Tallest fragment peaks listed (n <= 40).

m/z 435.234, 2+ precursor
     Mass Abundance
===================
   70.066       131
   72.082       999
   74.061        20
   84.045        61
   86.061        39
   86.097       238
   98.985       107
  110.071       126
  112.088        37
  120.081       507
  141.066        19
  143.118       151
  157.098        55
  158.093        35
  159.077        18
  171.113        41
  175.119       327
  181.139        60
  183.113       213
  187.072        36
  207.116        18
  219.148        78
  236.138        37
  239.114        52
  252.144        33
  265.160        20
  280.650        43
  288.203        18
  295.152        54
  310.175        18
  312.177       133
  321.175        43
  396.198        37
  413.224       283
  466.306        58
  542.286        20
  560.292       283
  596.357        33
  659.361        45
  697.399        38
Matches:
#1 [-17.0265]-QVVFTHR: near certain
Modified residues: cyclisation to pyroglutamate on the N-terminus; Formula: C40H60N12O10; Theoretical neutral mass: 868.4555 Da; Protein match: Tenascin-X (TNXB, P22105); Residues: 70-76
Peak identities: y1 at 175.12, y2 at 312.18, y3 at 413.22, y4 at 560.29, y4^2+ at 280.65, y5 at 659.36, b3 at 310.18, y1-17 at 158.09, y2-17 at 295.15, y3-17 at 396.20, y4-18 at 542.29, y5-18^2+ at 321.18, a1 at 84.05, a2 at 183.11, internal-TH at 239.11, imm V at 72.08, imm T at 74.06, imm H at 110.07, imm R-17 at 112.09, imm F at 120.08

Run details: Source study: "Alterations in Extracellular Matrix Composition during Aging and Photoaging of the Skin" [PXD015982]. The origin of the sample is Homo sapiens. Cryo-milled skin was extracted step-wise into a cellular fraction (NaCl/CHAPS), a soluble ECM fraction (chaotrope) and an insoluble ECM fraction (CNBr digest). Each fraction was digested by FASP with trypsin and analysed by nanoLC C18 120-min gradient on an LTQ Orbitrap Velos with top-20 CID. Experimental condition: material: skin, inner arm (sun-protected). enzyme=trypsin. Instrument of acquisition: LTQ Orbitrap Velos.